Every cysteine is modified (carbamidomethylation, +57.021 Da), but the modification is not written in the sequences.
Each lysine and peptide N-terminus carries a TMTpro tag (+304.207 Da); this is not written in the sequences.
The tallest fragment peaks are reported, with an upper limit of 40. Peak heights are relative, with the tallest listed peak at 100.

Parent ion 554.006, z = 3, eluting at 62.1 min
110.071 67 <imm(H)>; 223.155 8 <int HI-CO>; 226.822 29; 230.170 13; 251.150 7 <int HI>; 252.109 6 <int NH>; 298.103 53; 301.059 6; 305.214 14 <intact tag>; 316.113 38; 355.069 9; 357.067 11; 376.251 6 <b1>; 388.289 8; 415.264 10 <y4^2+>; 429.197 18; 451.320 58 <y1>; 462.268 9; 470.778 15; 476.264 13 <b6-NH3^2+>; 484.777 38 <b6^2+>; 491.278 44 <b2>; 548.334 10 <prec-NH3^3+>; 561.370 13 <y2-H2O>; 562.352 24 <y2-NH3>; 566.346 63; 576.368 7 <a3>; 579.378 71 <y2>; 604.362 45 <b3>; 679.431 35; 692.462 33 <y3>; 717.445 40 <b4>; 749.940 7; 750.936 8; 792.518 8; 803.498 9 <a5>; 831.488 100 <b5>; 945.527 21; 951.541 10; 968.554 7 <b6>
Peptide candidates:
1) ADLLNHIQK: 0.99
Modified residues: only the fixed ones
Chemical formula: C62[13C]14H128N16[15N]4O20
Calculated monoisotopic mass: 1658.9965 Da
Bond coverage: 8 of 8
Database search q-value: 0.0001
Protein match: Sensory/regulatory protein RpfC (hik, Q6MJD1)
Measured neutral mass: 1658.996 Da
Stretches of unproven order: none

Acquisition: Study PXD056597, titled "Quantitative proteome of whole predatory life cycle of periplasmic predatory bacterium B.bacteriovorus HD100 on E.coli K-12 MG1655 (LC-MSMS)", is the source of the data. This one is from Bdellovibrio bacteriovorus HD100. Sample details: strain: HD100 and K-12 MG1655; material: cell pellet; genotype: wild type; medium: Ca/HEPES buffer. Digestion: trypsin. Acquired on Orbitrap Fusion Lumos.